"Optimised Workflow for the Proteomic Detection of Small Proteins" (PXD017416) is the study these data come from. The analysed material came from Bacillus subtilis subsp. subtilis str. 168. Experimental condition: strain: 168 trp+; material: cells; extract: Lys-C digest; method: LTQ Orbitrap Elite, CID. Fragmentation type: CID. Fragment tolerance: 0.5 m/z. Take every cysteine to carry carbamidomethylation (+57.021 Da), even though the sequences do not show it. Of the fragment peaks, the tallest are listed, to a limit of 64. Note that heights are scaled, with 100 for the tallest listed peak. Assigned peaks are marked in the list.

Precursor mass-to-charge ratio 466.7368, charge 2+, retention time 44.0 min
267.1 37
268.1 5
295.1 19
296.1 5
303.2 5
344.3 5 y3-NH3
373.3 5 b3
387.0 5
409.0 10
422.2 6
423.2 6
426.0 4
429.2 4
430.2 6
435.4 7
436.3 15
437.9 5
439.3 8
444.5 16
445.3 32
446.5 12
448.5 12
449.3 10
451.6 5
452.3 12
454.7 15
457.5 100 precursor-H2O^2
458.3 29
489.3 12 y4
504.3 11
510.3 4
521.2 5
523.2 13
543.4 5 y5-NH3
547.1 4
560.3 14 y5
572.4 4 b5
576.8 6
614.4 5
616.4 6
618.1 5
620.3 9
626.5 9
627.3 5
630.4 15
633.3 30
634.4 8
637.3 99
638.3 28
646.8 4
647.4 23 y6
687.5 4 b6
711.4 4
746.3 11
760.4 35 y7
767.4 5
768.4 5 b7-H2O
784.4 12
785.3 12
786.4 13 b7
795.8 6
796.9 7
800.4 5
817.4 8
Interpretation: [Carbamyl]-ELSAQDVK
P(correct): 0.80
Measured neutral mass: 931.459 Da